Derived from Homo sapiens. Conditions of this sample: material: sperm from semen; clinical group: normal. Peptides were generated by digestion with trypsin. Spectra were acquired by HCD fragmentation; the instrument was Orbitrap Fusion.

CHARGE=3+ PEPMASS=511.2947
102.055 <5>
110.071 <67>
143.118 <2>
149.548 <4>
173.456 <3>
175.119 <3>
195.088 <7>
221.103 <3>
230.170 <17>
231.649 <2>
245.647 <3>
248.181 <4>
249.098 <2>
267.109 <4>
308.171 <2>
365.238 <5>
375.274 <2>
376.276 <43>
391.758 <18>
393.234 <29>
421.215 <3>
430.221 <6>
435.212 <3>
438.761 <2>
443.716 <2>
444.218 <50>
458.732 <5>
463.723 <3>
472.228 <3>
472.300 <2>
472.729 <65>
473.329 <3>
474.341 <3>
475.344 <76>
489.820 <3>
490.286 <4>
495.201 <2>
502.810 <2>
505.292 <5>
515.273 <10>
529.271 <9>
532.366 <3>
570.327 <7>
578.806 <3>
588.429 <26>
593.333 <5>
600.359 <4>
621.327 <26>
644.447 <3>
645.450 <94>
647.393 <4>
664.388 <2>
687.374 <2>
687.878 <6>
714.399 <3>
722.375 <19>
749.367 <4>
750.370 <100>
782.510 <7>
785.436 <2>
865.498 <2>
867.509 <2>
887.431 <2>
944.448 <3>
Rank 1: [+229.1629]-YPMEHGIVK[+229.1629], probability 0.99
Mods: a TMT 6/10/11-plex tag on the N-terminus and a TMT 6/10/11-plex tag on K9
Formula: C65[13C]8H116N14[15N]2O17S
Protein match: Alpha-centractin (ACTR1A, P61163)
Protein positions: 73-81
Precursor neutral mass: 1530.862 Da
Peak identities: y1 at 376.276, y2 at 475.344, y3 at 588.429, y4 at 645.450, y5 at 782.510, y5++ at 391.758, y8++ at 570.327, b1 at 393.234, b2 at 490.286, b3 at 621.327, b4 at 750.370, b5 at 887.431, b5++ at 444.218, b6 at 944.448, b6++ at 472.729, b7++ at 529.271, b8++ at 578.806, b5-H2O++ at 435.212, b6-H2O++ at 463.723, a1 at 365.238, a3 at 593.333, a4 at 722.375, prec-H2O+++ at 505.292, internal-HG at 195.088, internal-EH-H2O at 249.098, internal-EH at 267.109, internal-HGI at 308.171, internal-PMEH at 495.201, immonium E at 102.055, immonium H at 110.071, cleaved tag at 230.170